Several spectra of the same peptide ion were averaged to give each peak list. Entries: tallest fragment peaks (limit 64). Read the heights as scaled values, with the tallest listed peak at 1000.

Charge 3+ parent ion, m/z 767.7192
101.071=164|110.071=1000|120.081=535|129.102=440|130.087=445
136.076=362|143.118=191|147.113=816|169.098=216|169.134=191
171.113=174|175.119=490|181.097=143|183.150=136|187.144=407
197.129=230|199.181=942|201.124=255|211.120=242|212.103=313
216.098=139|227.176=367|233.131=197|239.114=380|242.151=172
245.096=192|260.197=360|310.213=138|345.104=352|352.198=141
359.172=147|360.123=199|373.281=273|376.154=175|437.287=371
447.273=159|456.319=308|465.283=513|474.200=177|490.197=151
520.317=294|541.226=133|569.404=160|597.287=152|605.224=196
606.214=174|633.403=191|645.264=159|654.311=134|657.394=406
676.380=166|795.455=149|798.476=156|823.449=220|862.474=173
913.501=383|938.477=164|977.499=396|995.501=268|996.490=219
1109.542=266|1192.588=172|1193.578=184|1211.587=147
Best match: IITHPNFN(+0.98)GN(+0.98)TLDNDIM(+15.99)LIK (0.98)
Mods: deamidation on N8, deamidation on N10 and oxidation on M17 | Chemical formula: C101H161N25O34S | Share of listed intensity explained: 69% | Order taken from the database: T3-H4, P5-N6, N10-L12, N14-D15
Labelled peaks:
y(1) +K	147.113
y(2) +I	260.197
y(3) +L	373.281
y(3)^2	187.144
y(4) +M(+15.99)	520.317
y(5) +I	633.403
y(7) +ND	862.474
y(8) +D	977.499
b(2) +II	227.176
b(4) +TH	465.283
b(6) +PN	676.380
b(7) +F	823.449
b(8) +N(+0.98)	938.477
b(9) +G	995.501
y(1)-H2O	129.102
y(1)-NH3	130.087
y(4)-CH4SO	456.319
y(5)-CH4SO	569.404
y(7)-CH4SO	798.476
y(8)-CH4SO	913.501
b(3)-H2O	310.213
b(4)-H2O	447.273
b(11)-H2O^2	597.287
a(2)	199.181
a(4)	437.287
a(7)	795.455
int TH-CO	211.120
int PN	212.103
int TH	239.114
int DND	345.104
int ITH	352.198
int PNF	359.172
int DIM(+15.99)	376.154
int PNFN(+0.98)	474.200
int NDIM(+15.99)	490.197
imm. H	110.071
imm. F	120.081
b(9) iso1	996.490

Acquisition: The sample material stems from Escherichia coli. Fragmentation method: HCD.